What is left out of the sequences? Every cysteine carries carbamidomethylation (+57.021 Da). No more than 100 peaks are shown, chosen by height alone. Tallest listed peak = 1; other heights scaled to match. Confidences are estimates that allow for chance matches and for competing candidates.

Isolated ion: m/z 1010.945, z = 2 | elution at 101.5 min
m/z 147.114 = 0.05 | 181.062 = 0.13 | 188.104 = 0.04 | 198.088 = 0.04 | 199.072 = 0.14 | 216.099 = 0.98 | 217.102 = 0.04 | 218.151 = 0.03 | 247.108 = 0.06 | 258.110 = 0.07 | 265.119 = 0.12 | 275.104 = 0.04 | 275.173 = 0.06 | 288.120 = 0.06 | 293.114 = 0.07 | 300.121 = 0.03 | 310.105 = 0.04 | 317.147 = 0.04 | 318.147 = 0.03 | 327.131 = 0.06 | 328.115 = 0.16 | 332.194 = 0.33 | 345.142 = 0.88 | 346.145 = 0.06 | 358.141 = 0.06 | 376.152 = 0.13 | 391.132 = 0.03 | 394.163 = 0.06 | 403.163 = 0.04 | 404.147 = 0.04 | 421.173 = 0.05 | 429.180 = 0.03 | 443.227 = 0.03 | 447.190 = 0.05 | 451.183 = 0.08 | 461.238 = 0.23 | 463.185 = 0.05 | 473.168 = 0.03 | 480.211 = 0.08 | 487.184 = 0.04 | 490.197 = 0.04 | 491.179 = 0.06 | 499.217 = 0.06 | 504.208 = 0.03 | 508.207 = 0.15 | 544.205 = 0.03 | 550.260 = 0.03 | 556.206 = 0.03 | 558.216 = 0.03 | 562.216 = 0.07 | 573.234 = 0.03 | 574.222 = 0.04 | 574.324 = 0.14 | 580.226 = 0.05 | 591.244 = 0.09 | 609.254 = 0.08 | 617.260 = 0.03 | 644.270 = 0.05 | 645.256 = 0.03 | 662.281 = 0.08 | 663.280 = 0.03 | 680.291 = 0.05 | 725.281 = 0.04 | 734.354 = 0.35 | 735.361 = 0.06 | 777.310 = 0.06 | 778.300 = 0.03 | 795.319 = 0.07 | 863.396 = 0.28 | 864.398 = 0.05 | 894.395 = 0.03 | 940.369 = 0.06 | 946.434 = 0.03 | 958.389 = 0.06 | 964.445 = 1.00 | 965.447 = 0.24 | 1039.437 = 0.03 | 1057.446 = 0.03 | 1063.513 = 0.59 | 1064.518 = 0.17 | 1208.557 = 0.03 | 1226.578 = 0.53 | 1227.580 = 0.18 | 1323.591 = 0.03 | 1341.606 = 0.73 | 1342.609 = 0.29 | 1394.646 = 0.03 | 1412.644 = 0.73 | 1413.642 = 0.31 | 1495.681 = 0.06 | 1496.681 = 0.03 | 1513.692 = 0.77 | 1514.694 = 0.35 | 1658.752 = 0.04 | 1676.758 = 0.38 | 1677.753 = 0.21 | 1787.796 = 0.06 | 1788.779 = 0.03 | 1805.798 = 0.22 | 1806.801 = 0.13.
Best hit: SQEYTADYVTECLEGGAK (confident, 99%)
Modifications: only the fixed ones; Elemental formula: C85H129N21O34S; Backbone bonds with an ion: 16 of 17; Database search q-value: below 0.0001
Fragment annotation: 147.114: y(1), 188.104: a(2), 198.088: b(2)-H2O, 199.072: b(2)-NH3, 216.099: b(2), 217.102: b(2) 13C, 218.151: y(2), 247.108: internal YT-H2O, 258.110: internal QE, 265.119: internal YT, 275.104: internal EY-H2O, 275.173: y(3), 288.120: internal TAD, 293.114: internal EY, 317.147: a(3), 327.131: b(3)-H2O, 328.115: b(3)-NH3, 332.194: y(4), 345.142: b(3), 346.145: b(3) 13C, 376.152: internal EYT-H2O, 391.132: internal TEC, 394.163: internal EYT, 403.163: internal ECL, 421.173: internal QEY, 443.227: y(5)-H2O, 451.183: internal YTAD, 461.238: y(5), 480.211: a(4), 490.197: b(4)-H2O, 491.179: b(4)-NH3, 508.207: b(4), 574.324: y(6), 591.244: b(5)-H2O, 609.254: b(5), 662.281: b(6)-H2O, 663.280: b(6)-H2O 13C, 680.291: b(6), 734.354: y(7), 735.361: y(7) 13C, 777.310: b(7)-H2O, 778.300: b(7)-NH3, 795.319: b(7), 863.396: y(8), 864.398: y(8) 13C, 894.395: y(16)-H2O^2+, 940.369: b(8)-H2O, 946.434: y(9)-H2O, 958.389: b(8), 964.445: y(9), 965.447: y(9) 13C, 1039.437: b(9)-H2O, 1057.446: b(9), 1063.513: y(10), 1064.518: y(10) 13C, 1208.557: y(11)-H2O, 1226.578: y(11), 1227.580: y(11) 13C, 1323.591: y(12)-H2O, 1341.606: y(12), 1342.609: y(12) 13C, 1412.644: y(13), 1413.642: y(13) 13C, 1495.681: y(14)-H2O, 1496.681: y(14)-H2O 13C, 1513.692: y(14), 1514.694: y(14) 13C, 1658.752: y(15)-H2O, 1676.758: y(15), 1677.753: y(15) 13C, 1787.796: y(16)-H2O, 1805.798: y(16), 1806.801: y(16) 13C

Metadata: Digested with trypsin. The instrument was Q Exactive.